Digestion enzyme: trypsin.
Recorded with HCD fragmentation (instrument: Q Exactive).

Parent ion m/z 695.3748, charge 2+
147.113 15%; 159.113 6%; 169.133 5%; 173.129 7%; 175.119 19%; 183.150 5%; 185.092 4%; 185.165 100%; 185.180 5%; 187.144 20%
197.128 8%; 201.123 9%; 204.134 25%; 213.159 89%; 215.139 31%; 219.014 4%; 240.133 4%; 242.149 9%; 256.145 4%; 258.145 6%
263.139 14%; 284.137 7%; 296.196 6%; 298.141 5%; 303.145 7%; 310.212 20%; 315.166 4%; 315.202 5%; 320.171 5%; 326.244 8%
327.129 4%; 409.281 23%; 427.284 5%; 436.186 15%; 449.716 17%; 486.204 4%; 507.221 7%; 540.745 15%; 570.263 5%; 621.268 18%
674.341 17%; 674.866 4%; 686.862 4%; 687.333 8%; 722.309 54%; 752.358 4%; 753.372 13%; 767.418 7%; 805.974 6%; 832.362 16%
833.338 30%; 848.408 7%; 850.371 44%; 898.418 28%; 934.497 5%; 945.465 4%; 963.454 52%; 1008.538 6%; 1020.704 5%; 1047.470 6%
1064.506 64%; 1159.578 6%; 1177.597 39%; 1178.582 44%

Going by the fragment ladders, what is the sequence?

Precursor at m/z 695.3748 and 2+, hence neutral mass 1388.735 Da.

y ladder, starting at 19.018 for water plus a proton, read from the C-terminus:
y1 147.113: +128.095 = K
y2 204.134: +57.021 = G
y4 436.186: +232.052 = possibly C + E
y5 507.221: +71.035 = A
y6 621.268: +114.047 = N
y7 722.309: +101.041 = T
y8 850.371: +128.062 = Q
y9 963.454: +113.083 = L/I
y10 1064.506: +101.052 = T
y11 1177.597: +113.091 = L/I
MH+ exceeds the last y ion by 212.15, corresponding to possibly L/I + V

Take a proton (1.007) as the start and read the b series from the N-terminus:
b2 213.159: +212.152 = possibly L/I + V
b3 326.244: +113.085 = L/I

These steps get as far as [212.152 Da]LTLQTNA[232.052 Da]GK, leaving the gaps open. I and L are not distinguished.

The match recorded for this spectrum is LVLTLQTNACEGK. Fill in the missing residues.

212.152 = LV (calculated 212.152)
232.052 = CE (calculated 232.052)
The peptide's calculated mass is 1388.733 Da.

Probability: 99%
Matched peaks:
147.113	y1
185.165	a2
187.144	int LT-28
197.128	int LT-18
204.134	y2
213.159	b2
215.139	int LT
242.149	int LQ
315.166	y3-18
326.244	b3
409.281	b4-18
436.186	y4
507.221	y5
621.268	y6
686.862	precursor-17^2+
722.309	y7
832.362	y8-18
833.338	y8-17
850.371	y8
963.454	y9
1047.470	y10-17
1064.506	y10
1159.578	y11-18
1177.597	y11